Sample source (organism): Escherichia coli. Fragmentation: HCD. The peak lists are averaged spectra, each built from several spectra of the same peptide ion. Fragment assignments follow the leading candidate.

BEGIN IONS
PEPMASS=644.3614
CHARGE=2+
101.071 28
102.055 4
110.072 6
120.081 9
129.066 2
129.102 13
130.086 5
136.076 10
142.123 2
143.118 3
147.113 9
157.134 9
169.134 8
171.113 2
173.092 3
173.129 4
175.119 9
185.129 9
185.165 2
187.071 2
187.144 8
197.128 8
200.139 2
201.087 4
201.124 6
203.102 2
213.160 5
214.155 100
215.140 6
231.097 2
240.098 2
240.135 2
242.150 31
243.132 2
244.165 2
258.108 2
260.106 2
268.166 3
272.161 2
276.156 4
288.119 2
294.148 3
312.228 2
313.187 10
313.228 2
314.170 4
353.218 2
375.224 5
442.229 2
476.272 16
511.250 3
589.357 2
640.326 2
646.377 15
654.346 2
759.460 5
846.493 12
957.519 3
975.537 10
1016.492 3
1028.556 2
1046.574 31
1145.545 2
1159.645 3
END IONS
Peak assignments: 147.113: y1+ +K, 276.156: y2+ +E, 375.224: y3+ +V, 476.272: y4+ +T, 589.357: y5+ +I, 646.377: y6+ +G, 759.460: y7+ +I, 846.493: y8+ +S, 975.537: y9+ +E, 1046.574: y10+ +A, 129.066: b1+ +[Carbamidomethyl]-A, 242.150: b2+ +L, 313.187: b3+ +A, 442.229: b4+ +E, 129.102: y1-H2O+, 130.086: y1-NH3+, 957.519: y9-H2O+, 1028.556: y10-H2O+, 511.250: b5-H2O+, 101.071: a1+, 214.155: a2+, 143.118: int(IG-CO), 157.134: int(LA-CO), 171.113: int(IG), 173.092: int(AE-CO), 173.129: int(SI-CO), 185.129: int(LA), 187.144: int(IT-CO), 197.128: int(IT-H2O), 201.087: int(AE), 201.124: int(SI), 215.140: int(IT), 272.161: int(GIT), 288.119: int(AES), 314.170: int(LAE), 102.055: Imm-E
Matches: {"[Carbamidomethyl]-ALAESIGITVEK": 0.99}
Theoretical neutral mass: 1286.7082 Da | Bonds covered: 11 of 11 | Organism: Escherichia coli | Order not shown by the fragments: none